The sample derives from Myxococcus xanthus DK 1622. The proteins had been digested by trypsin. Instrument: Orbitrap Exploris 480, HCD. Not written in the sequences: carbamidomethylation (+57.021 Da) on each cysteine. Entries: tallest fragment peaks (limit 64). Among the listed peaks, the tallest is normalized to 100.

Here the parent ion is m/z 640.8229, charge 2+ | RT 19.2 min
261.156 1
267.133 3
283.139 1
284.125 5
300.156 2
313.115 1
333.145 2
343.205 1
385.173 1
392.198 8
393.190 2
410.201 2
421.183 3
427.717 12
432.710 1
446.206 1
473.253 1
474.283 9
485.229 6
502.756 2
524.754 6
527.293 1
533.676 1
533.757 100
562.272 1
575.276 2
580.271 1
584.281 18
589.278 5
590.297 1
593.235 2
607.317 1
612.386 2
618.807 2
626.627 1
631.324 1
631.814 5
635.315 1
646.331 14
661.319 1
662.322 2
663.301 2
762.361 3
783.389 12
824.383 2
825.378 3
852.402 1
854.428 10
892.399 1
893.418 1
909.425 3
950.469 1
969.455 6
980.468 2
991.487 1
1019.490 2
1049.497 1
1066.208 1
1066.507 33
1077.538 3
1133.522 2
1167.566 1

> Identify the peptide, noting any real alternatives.
* ITPDAHGDWLR | 0.99

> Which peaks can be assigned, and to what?
474.283 y3
646.331 y5
783.389 y6
392.198 y6(2+)
854.428 y7
427.717 y7(2+)
969.455 y8
485.229 y8(2+)
1066.507 y9
533.757 y9(2+)
584.281 y10(2+)
635.315 b6
524.754 y9-H2O(2+)
575.276 y10-H2O(2+)
607.317 a6
631.814 parent-H2O(2+)
284.125 internal PDA
385.173 internal TPDA
421.183 internal PDAH
593.235 internal PDAHGD

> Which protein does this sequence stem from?
Restriction/modification enzyme (MXAN_1808, Q1DBB9), residues 1206 to 1216.

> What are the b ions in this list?
b6.

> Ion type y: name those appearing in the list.
y3, y5, y6, y7, y8, y9 and y10.